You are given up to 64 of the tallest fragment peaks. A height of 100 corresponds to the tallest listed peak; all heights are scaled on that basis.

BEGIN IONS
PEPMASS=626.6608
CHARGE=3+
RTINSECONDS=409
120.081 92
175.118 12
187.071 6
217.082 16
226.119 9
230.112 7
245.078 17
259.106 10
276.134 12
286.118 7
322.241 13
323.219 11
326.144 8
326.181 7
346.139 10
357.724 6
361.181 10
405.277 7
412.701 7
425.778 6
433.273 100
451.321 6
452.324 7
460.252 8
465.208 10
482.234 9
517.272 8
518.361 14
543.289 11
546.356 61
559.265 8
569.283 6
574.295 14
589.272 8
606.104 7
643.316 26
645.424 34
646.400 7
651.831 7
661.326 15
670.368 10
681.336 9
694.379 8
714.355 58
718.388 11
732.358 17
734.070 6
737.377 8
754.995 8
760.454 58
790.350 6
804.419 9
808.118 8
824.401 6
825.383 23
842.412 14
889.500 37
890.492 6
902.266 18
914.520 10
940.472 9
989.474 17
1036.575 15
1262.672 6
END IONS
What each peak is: nothing assigned
Leading candidate: unidentified
Neutral mass: 1876.961 Da

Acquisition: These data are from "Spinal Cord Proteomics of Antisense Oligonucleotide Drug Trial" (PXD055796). The origin of the sample is Homo sapiens. The sample: run type: fraction series; material: spinal cord tissue; extract: high-pH reversed-phase peptide fraction; fraction: 55. Digestion was done with trypsin. Which instrument and fragmentation? Orbitrap Astral and HCD.